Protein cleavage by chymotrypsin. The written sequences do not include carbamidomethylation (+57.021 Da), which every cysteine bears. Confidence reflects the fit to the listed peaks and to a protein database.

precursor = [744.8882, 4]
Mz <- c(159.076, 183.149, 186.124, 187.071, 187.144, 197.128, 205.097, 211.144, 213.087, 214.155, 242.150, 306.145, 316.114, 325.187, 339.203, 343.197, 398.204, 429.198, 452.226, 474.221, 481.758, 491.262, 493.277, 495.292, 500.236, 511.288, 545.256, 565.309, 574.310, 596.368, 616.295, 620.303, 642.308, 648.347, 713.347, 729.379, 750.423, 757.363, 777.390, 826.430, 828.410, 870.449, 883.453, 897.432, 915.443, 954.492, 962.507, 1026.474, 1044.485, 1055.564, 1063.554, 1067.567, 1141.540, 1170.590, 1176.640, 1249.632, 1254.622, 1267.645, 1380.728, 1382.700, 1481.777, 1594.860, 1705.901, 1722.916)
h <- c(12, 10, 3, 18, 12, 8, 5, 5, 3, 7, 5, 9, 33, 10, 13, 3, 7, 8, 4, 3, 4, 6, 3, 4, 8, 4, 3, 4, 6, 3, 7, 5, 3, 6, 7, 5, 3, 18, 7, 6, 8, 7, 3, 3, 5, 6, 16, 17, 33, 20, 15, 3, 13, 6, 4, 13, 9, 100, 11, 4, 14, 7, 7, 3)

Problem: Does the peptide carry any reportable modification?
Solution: None to report.

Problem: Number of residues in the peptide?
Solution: Residue count: 27.

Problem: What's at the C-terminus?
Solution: Tryptophan [W].

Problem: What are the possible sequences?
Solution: DAEIAAKESEPIQITLPDGKIHEGKTW 0.99

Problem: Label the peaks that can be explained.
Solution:
205.097: y(1) +W
306.145: y(2) +T
491.262: y(4) +GK
620.303: y(5) +E
757.363: y(6) +H
870.449: y(7) +I
1055.564: y(9) +GK
1170.590: y(10) +D
1267.645: y(11) +P
1380.728: y(12) +L
1481.777: y(13) +T
1594.860: y(14) +I
1722.916: y(15) +Q
187.071: b(2) +DA
316.114: b(3) +E
429.198: b(4) +I
500.236: b(5) +A
828.410: b(8) +AKE
915.443: b(9) +S
1044.485: b(10) +E
1141.540: b(11) +P
1254.622: b(12) +I
1249.632: y(11)-H2O
1705.901: y(15)-NH3
897.432: b(9)-H2O
1026.474: b(10)-H2O
159.076: a(2)
183.149: internal-PI-CO
186.124: internal-GK
211.144: internal-PI
213.087: internal-PD
214.155: internal-IQ-CO
242.150: internal-IQ
325.187: internal-QIT-H2O
339.203: internal-PIQ
343.197: internal-QIT
398.204: internal-PDGK
452.226: internal-HEGK
474.221: internal-KESE
511.288: internal-PDGKI
648.347: internal-PDGKIH

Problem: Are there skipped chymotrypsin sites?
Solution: None were missed.

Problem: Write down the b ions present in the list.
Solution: b2, b3, b4, b5, b8, b9, b10, b11 and b12.

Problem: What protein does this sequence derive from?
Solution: Threonine--tRNA ligase, cytoplasmic (tars-1, P52709), residues 71 to 97.